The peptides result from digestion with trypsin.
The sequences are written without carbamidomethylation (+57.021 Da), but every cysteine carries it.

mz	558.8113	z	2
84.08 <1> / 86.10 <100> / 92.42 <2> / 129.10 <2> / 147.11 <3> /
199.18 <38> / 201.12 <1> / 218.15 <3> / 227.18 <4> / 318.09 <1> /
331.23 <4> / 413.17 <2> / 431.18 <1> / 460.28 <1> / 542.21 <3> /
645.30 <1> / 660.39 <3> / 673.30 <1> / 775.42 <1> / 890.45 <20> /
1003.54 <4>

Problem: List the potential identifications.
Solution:
#1 IIDDSLELAK [confident, 99%]

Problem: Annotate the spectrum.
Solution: 84.08 -> imm. K-NH3 | 86.10 -> imm. L/I | 129.10 -> y1-H2O | 147.11 -> y1 | 199.18 -> a2 | 201.12 -> y2-NH3 | 218.15 -> y2 | 227.18 -> b2 | 318.09 -> DDS internal | 331.23 -> y3 | 431.18 -> IDDS internal | 460.28 -> y4 | 660.39 -> y6 | 775.42 -> y7 | 890.45 -> y8 | 1003.54 -> y9

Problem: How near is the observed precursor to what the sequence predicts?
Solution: We calculate m/z 558.8110, so the error is +0.6 ppm.

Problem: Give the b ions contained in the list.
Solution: b2.

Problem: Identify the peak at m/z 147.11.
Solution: The peak at m/z 147.11 is the ion y1, which here means the last residue (K), charge 1+.